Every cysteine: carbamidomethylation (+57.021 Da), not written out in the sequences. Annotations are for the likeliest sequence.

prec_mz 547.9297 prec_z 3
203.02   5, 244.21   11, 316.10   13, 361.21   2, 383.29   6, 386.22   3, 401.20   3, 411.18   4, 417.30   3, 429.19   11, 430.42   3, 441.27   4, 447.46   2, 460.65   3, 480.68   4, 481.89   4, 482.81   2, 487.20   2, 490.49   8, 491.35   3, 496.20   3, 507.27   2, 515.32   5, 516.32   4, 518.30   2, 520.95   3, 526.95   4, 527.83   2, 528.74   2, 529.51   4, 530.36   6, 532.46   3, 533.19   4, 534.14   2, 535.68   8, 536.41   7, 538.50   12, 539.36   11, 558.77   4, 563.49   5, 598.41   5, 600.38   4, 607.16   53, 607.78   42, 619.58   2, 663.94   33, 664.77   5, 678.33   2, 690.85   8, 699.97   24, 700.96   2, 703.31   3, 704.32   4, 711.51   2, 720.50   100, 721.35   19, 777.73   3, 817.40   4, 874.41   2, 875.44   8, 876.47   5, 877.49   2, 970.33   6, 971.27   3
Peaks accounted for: 244.21 = y2 +PK, 487.20 = y5 +AGD, 703.31 = y7 +TD, 558.77 = y10 2+ +HFE, 607.16 = y11 2+ +P, 663.94 = y12 2+ +L, 720.50 = y13 2+ +L, 203.02 = b2 +SD, 316.10 = b3 +L, 429.19 = b4 +L, 699.97 = b13 2+, 411.18 = b4-H2O, 690.85 = b13-H2O 2+
Top hit: SDLLPHFETDAGDPK [high]
Modifications: none
Chemical formula: C72H108N18O26
Calculated monoisotopic mass: 1640.7682 Da
Share of listed intensity explained: 51%
Backbone bonds with an ion: 7 of 14
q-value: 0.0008
Protein's organism: Ceratopteris richardii
Order taken from the database: S1-D2, H6-E8, T9-D10, A11-D13, P14-K15

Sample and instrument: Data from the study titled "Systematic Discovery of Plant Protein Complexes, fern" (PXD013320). Sample: Ceratopteris richardii. Native protein complexes of fern (Ceratopteris richardii) frond extract were separated by size exclusion chromatography to profile co-fractionating proteins. Runs are consecutive fractions of a single separation, with no treatment comparison. Conditions of this sample: run type: fraction series; material: frond extract; extract: native extract, size exclusion chromatography. Peptides were produced with trypsin as the protease. These spectra were measured on Orbitrap Fusion. Fragments were measured at unit resolution, so match them within 0.5 m/z.